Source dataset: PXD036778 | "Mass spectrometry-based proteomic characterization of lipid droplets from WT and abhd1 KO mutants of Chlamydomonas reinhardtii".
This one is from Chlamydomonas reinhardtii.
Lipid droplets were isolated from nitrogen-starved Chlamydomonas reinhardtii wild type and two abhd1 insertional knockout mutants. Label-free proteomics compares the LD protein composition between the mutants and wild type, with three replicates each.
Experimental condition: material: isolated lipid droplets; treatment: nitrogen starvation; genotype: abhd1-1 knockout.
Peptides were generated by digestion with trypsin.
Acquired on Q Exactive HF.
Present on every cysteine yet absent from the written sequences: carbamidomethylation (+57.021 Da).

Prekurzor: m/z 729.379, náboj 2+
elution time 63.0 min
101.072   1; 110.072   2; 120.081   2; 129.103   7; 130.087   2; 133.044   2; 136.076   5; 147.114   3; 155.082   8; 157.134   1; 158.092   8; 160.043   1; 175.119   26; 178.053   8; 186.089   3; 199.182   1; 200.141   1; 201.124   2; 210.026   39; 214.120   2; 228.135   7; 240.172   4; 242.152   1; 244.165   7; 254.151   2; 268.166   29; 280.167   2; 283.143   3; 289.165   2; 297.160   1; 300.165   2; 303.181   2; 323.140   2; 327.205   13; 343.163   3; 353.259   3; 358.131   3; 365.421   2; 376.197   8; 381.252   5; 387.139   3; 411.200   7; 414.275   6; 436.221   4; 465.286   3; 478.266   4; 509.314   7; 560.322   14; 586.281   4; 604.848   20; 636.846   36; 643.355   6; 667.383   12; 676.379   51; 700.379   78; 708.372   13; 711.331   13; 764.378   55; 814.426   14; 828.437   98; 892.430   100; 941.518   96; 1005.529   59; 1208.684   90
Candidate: NAPGLLQGM[Oxidation]ALSNR [99%]
Elemental formula: C60H104N20O20S
Theoretical neutral mass: 1456.7456 Da
Explained intensity: 79%
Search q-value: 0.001
Protein: AB hydrolase-1 domain-containing protein (CHLRE_16g673553v5, A0A2K3CVL0)
Location: 131-144
Residues the ladder does not order: N1-A2, G4-L5, G8-M9, A10-L11
Explained peaks:
ion	m/z
immonium Q	101.072
a2+	158.092
y1+	175.119
b2+	186.089
internal-PGL	268.166
b3+	283.143
y2+	289.165
b4-NH3+	323.140
y3+	376.197
internal-PGLL	381.252
b5-NH3+	436.221
internal-PGLLQ	509.314
y5+	560.322
y12-CH4SO++	604.848
y12++	636.846
y6-CH4SO+	643.355
b7-H2O+	676.379
y7-CH4SO+	700.379
y7+	764.378
y8-CH4SO+	828.437
y8+	892.430
y9-CH4SO+	941.518
y9+	1005.529
y12-CH4SO+	1208.684